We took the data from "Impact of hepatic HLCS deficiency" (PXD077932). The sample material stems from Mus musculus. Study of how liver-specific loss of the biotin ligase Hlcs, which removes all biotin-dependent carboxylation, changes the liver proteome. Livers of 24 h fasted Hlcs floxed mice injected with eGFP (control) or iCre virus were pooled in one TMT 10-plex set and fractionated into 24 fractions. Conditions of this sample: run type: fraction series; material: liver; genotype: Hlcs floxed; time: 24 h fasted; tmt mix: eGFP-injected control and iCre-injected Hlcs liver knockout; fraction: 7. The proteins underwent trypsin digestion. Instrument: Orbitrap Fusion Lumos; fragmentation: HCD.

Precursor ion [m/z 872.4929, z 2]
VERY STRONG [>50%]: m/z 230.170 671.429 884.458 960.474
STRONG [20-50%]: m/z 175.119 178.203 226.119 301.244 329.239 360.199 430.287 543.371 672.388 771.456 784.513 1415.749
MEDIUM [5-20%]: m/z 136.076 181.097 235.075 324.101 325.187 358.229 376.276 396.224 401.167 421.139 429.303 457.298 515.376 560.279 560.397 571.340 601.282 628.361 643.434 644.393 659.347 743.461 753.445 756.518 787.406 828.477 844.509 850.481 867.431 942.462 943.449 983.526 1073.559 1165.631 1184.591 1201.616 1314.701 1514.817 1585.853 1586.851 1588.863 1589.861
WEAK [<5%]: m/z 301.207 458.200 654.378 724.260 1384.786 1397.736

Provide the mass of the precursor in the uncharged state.
Subtract 1.00728 from the m/z and multiply the result by 2: 1742.971 Da.

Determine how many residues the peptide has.
14 residues long.

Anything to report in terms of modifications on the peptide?
Yes. To be listed: a TMT 6/10/11-plex tag on the N-terminus.

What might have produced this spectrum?
(+229.16)-VTLQIPTSSLDANR (99%)

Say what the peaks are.
y1 at 175.119, y3 at 360.199, y9 at 960.474, y10 at 1073.559, y11 at 1201.616, y12 at 1314.701, y13 at 1415.749, b1 at 329.239, b2 at 430.287, b3 at 543.371, b4 at 671.429, b5 at 784.513, b11 at 1384.786, y4-NH3 at 458.200, y9-H2O at 942.462, y9-NH3 at 943.449, y11-NH3 at 1184.591, y13-H2O at 1397.736, a1 at 301.244, a3 at 515.376, a4 at 643.434, a5 at 756.518, internal PTSSLD at 601.282, cleaved tag at 230.170

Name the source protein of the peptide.
Kinesin family member 13B (Kif13b, A0A286YCV9), residues 715 to 728.

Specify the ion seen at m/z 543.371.
The ion b3 gives the peak at m/z 543.371; it corresponds to the first 3 residues (VTL), charge 1+.